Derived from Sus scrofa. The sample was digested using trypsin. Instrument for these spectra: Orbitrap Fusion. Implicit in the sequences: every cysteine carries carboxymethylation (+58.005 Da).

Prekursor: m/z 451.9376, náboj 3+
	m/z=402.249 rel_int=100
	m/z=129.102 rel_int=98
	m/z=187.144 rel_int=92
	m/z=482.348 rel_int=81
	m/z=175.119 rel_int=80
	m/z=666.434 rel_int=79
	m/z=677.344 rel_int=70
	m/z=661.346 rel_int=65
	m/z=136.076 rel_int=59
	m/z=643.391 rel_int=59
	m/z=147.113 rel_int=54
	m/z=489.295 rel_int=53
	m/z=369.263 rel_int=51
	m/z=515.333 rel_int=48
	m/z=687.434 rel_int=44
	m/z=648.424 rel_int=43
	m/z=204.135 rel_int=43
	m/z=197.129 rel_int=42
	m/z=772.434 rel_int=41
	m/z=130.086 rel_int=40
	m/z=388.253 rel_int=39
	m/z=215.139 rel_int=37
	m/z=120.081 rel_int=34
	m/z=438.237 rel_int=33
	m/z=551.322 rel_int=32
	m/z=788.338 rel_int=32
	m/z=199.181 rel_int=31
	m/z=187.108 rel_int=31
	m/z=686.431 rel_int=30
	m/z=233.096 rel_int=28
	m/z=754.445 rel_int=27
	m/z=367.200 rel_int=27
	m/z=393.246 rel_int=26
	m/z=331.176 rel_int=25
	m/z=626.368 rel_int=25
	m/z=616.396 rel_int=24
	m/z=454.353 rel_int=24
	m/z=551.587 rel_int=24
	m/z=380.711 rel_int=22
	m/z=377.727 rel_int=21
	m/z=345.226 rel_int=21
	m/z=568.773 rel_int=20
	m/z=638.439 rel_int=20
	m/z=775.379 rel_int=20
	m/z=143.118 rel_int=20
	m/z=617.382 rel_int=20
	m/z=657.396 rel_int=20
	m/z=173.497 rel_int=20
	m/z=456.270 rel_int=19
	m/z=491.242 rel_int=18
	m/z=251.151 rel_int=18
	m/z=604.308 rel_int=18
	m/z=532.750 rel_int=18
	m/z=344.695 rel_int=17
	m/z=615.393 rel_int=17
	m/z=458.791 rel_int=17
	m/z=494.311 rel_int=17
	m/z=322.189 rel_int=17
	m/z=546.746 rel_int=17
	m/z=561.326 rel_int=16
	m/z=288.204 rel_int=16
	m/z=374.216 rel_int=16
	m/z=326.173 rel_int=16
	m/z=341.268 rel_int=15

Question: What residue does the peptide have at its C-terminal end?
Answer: Lysine [K].

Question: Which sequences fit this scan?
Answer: RVIIPSHLAYGK
Match confidence: near certain, 99%

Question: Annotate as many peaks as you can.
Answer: 402.249 (b7(2+)) | 129.102 (y1-H2O) | 482.348 (b4) | 666.434 (b6) | 136.076 (imm(Y)) | 147.113 (y1) | 369.263 (b3) | 648.424 (b6-H2O) | 204.135 (y2) | 130.086 (y1-NH3) | 120.081 (b2-NH3(2+)) | 438.237 (y4) | 551.322 (y5) | 187.108 (y2-NH3) | 367.200 (y3) | 393.246 (b7-H2O(2+)) | 454.353 (a4) | 638.439 (a6) | 344.695 (y6(2+)) | 458.791 (b8(2+)) | 494.311 (b9(2+)) | 322.189 (int(HLA)) | 341.268 (a3)

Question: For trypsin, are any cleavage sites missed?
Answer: The chain stayed uncut after R1, which makes 1.